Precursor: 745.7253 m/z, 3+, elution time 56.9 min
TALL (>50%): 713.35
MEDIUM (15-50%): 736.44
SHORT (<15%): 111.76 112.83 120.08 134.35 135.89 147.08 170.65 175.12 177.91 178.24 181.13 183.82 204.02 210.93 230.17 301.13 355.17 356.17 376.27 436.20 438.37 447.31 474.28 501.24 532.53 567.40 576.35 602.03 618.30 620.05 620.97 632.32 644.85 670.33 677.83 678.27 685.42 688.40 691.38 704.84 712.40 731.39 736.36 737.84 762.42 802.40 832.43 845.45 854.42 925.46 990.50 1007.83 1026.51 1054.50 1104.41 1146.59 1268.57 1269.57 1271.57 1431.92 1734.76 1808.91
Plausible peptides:
1) FAHYVITSQVVNNADEAK(tmt) | 99%
PTMs: a TMT 6/10/11-plex tag on K18
Formula: C97[13C]4H156N25[15N]O31
Precursor mass error: +0.3 ppm
Explained intensity: 19%
Protein match: Inter-alpha-trypsin inhibitor heavy chain H1 (ITIH1, A0ABI8AD18)
Residues: 65-82
Neutral mass: 2234.154 Da
Residues whose order the peaks leave open: F1-H3, Y4-V5, S8-V10
Matched peaks: 376.27 [y1 +K(tmt)] | 447.31 [y2 +A] | 576.35 [y3 +E] | 691.38 [y4 +D] | 762.42 [y5 +A] | 990.50 [y7 +NN] | 356.17 [b3 +FAH] | 618.30 [b5 +YV] | 731.39 [b6 +I] | 832.43 [b7 +T] | 1146.59 [b10 +SQV] | 120.08 [immonium F] | 230.17 [cleaved tag]

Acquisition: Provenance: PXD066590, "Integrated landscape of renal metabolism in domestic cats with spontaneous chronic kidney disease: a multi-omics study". The material is from Felis catus. Recorded for this sample: material: kidney medulla. The proteins underwent trypsin digestion. The instrument was Orbitrap Fusion Lumos.